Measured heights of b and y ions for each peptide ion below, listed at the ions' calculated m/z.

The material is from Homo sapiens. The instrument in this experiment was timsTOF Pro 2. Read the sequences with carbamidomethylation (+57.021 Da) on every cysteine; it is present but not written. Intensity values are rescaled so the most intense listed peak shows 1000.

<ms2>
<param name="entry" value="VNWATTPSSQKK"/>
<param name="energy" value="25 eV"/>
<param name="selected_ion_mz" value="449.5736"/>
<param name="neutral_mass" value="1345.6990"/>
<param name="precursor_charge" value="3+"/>
<mz>337.695 388.219 403.266 474.261 490.298 572.283 577.330 624.323 674.383 775.431 876.479 947.516</mz>
<RelativeIntensity>494 301 1000 626 795 843 675 120 940 554 157 133</RelativeIntensity>
<ion>"y6++" "y7++" "y3+" "y9++" "y4+" "b5+" "y5+" "y11++" "y6+" "y7+" "y8+" "y9+"</ion>
</ms2>

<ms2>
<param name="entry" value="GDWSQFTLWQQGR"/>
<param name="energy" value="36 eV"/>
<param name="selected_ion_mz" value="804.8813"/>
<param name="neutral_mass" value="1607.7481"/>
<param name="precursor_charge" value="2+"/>
<mz>232.140 359.135 360.199 446.167 488.258 574.226 674.337 721.294 787.421 822.342 888.469 935.426 1035.537 1121.505 1163.596 1250.628 1377.622</mz>
<RelativeIntensity>118 323 451 706 1000 108 833 265 373 118 696 471 422 363 255 98 216</RelativeIntensity>
<ion>"y2+" "b3+" "y3+" "b4+" "y4+" "b5+" "y5+" "b6+" "y6+" "b7+" "y7+" "b8+" "y8+" "b9+" "y9+" "y10+" "b11+"</ion>
</ms2>

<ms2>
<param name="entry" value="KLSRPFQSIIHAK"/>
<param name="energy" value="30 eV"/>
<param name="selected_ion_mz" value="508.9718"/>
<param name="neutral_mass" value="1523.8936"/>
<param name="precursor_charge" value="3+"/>
<mz>242.186 355.209 429.253 472.769 485.319 520.798 529.311 581.377 642.365 668.409 698.907 729.441 1040.589 1057.615 1170.699</mz>
<RelativeIntensity>107 388 117 767 398 825 476 311 1000 243 330 718 97 379 350</RelativeIntensity>
<ion>"b2+" "y3+" "b7++" "b8++" "b4+" "y9++" "b9++" "y5+" "y11++" "y6+" "y12++" "b6+" "y9+" "b9+" "b10+"</ion>
</ms2>

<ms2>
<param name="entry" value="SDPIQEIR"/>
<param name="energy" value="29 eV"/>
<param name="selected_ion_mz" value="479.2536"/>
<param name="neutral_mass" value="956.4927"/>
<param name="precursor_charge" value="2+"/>
<mz>288.203 300.119 413.203 417.246 545.304 658.388 755.441 870.468</mz>
<RelativeIntensity>219 208 312 229 1000 859 302 177</RelativeIntensity>
<ion>"y2+" "b3+" "b4+" "y3+" "y4+" "y5+" "y6+" "y7+"</ion>
</ms2>

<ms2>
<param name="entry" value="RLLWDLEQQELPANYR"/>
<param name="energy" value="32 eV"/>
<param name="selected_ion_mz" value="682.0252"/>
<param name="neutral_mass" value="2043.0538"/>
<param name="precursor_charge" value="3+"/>
<mz>270.192 310.661 338.182 383.277 452.225 463.758 495.754 523.262 527.788 569.356 591.817 620.315 624.304 656.338 684.383 733.399 797.467 862.442 926.509 990.500 1054.568 1118.559 1182.627 1311.669</mz>
<RelativeIntensity>349 355 66 506 175 211 271 295 211 151 337 1000 66 404 663 560 500 283 464 145 235 151 60 126</RelativeIntensity>
<ion>"b2+" "y5++" "y2+" "b3+" "y3+" "b7++" "y8++" "y4+" "b8++" "b4+" "b9++" "y5+" "y10++" "b10++" "b5+" "y6+" "b6+" "y7+" "b7+" "y8+" "b8+" "y9+" "b9+" "b10+"</ion>
</ms2>

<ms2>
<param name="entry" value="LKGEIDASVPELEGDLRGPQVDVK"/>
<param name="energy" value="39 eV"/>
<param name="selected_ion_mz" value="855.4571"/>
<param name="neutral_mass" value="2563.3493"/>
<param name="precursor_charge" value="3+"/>
<mz>242.186 246.181 343.198 361.208 428.250 457.253 506.301 541.334 592.325 656.361 685.388 713.388 727.398 742.409 814.430 826.436 875.970 913.499 919.486 955.005 1011.595 1012.518 1069.060 1102.582 1160.095 1162.092 1183.643 1209.629 1226.140 1425.770 1554.812 1651.865</mz>
<RelativeIntensity>457 714 105 95 619 229 562 791 581 238 200 390 105 743 248 524 314 943 552 552 362 848 590 343 829 590 476 438 362 1000 95 95</RelativeIntensity>
<ion>"b2+" "y2+" "y6++" "y3+" "b4+" "b9++" "y9++" "b5+" "y11++" "b6+" "y6+" "y13++" "b7+" "y7+" "b8+" "y15++" "y16++" "b9+" "y17++" "y18++" "y9+" "y19++" "y20++" "b21++" "b22++" "y22++" "y11+" "b23++" "y23++" "y13+" "y14+" "y15+"</ion>
</ms2>

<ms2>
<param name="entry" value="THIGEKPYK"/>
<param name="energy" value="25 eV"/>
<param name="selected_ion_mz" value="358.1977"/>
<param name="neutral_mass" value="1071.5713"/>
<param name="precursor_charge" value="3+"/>
<mz>239.114 310.176 352.198 407.229 409.219 535.324</mz>
<RelativeIntensity>378 261 406 1000 369 441</RelativeIntensity>
<ion>"b2+" "y2+" "b3+" "y3+" "b4+" "y4+"</ion>
</ms2>

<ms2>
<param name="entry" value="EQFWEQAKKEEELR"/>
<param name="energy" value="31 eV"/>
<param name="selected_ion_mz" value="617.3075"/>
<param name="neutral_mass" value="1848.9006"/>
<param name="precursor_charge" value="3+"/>
<mz>288.203 402.217 405.177 466.264 501.783 546.288 565.812 591.256 630.333 675.331 717.338 723.373 796.907 803.426 931.521 1002.558 1130.616 1259.659</mz>
<RelativeIntensity>521 225 260 507 430 310 472 77 1000 535 197 437 387 70 155 155 77 148</RelativeIntensity>
<ion>"y2+" "y6++" "b3+" "y7++" "y8++" "y4+" "y9++" "b4+" "y10++" "y5+" "b11++" "y11++" "y12++" "y6+" "y7+" "y8+" "y9+" "y10+"</ion>
</ms2>

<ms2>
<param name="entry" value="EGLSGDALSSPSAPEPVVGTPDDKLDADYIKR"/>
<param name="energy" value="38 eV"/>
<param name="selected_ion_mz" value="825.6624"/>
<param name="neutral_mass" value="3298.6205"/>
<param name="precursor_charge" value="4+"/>
<mz>444.209 559.236 561.319 579.361 618.833 630.273 724.873 743.357 765.425 775.396 803.907 830.389 853.441 880.452 902.976 917.421 951.502 993.536 1016.023 1064.550 1100.068 1101.506 1121.631 1143.584 1172.543 1192.111 1351.685 1398.638 1448.738 1606.807</mz>
<RelativeIntensity>305 79 567 323 189 378 268 134 79 171 573 177 415 159 201 61 1000 268 165 311 335 177 61 79 61 201 61 73 146 232</RelativeIntensity>
<ion>"b5+" "b6+" "y9++" "y4+" "y10++" "b7+" "y12++" "b8+" "y6+" "y13++" "y14++" "b9+" "y15++" "y7+" "y16++" "b10+" "y17++" "y8+" "y18++" "y19++" "y20++" "b12+" "y9+" "y21++" "b13+" "y22++" "y11+" "b15+" "y12+" "y14+"</ion>
</ms2>

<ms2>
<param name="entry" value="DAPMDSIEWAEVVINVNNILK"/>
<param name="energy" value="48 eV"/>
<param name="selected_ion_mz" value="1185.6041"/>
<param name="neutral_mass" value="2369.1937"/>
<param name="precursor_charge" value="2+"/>
<mz>373.281 530.192 601.367 859.350 927.562 1125.699 1254.742 1325.779</mz>
<RelativeIntensity>765 196 921 255 667 490 196 1000</RelativeIntensity>
<ion>"y3+" "b5+" "y5+" "b8+" "y8+" "y10+" "y11+" "y12+"</ion>
</ms2>

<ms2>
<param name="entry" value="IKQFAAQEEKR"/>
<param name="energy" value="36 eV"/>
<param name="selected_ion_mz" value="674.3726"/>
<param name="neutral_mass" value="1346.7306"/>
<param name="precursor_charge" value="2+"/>
<mz>303.214 432.257 517.313 760.395 831.432 978.500 1106.559</mz>
<RelativeIntensity>938 703 1000 625 219 641 625</RelativeIntensity>
<ion>"y2+" "y3+" "b4+" "y6+" "y7+" "y8+" "y9+"</ion>
</ms2>